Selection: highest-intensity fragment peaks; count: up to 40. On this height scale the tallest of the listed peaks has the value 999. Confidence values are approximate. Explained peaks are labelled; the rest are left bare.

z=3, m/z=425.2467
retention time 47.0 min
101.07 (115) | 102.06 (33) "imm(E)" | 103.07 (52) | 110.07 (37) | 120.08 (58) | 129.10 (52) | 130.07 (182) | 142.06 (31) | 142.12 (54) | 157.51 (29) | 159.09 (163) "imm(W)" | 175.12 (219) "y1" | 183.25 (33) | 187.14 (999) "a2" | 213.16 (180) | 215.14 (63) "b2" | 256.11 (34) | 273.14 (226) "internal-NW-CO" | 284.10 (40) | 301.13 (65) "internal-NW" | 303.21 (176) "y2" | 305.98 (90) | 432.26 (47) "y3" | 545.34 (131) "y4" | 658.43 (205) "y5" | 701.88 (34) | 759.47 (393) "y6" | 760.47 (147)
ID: TINWTLLEKR (near certain)
Error: -0.6 ppm | Explained intensity: 70% | Cleavages seen: 7 of 9 | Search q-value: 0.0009

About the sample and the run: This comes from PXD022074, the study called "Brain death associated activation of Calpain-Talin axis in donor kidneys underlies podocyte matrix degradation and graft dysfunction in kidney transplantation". Species sampled: Homo sapiens. Conditions of this sample: run type: fraction series; material: kidney cortex biopsy, pooled; fraction: gel slice 10. The proteins had been digested by trypsin. Acquisition was done on Q Exactive HF.